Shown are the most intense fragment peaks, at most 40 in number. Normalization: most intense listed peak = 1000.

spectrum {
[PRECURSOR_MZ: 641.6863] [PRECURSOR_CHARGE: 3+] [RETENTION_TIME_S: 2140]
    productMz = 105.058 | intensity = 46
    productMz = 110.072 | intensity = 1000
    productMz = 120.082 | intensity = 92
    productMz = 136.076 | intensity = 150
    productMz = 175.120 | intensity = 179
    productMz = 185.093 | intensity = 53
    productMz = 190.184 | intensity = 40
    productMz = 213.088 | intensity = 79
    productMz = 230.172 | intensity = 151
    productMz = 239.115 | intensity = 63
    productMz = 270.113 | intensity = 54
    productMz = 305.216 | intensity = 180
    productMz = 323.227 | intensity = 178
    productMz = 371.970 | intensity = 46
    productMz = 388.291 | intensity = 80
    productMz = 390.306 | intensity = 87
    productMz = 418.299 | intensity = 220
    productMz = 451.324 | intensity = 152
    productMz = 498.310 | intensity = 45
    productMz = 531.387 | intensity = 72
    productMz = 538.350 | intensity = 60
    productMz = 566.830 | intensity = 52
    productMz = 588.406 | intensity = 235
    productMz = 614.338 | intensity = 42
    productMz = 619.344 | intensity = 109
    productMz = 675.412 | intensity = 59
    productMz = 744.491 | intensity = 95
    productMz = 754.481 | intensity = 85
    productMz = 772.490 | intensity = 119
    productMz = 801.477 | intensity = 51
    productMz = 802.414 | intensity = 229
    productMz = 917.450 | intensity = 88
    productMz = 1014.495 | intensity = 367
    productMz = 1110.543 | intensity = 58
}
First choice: [TMTpro]-ILGPSHPDTSYYIR, probability 0.99
Modified residues: a TMTpro tag on the N-terminus
Elemental formula: C82[13C]7H136N20[15N]2O25
Monoisotopic mass: 1922.0223 Da
Precursor mass error: +7.7 ppm
Matched intensity: 69%
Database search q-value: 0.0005
Order not shown by the fragments: P4-S5, T9-S10, Y11-I13
Identified fragments:
  110.072 immonium H
  136.076 immonium Y
  175.120 y1
  185.093 internal PS
  213.088 internal PD
  305.216 whole tag
  390.306 a1
  418.299 b1
  531.387 b2
  588.406 b3
  614.338 y4
  754.481 b5-H2O
  772.490 b5
  802.414 y6
  917.450 y7
  1014.495 y8

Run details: Sampled organism(s): Mus musculus. Medial prefrontal cortex lysed in SDS buffer with protease inhibitors, reduced with DTT, alkylated with iodoacetamide, acetone precipitated, digested, TMT labelled; LC-MS/MS on Orbitrap Fusion Lumos. Conditions of this sample: material: medial prefrontal cortex. The digest was prepared with trypsin. Which instrument? Orbitrap Fusion Lumos.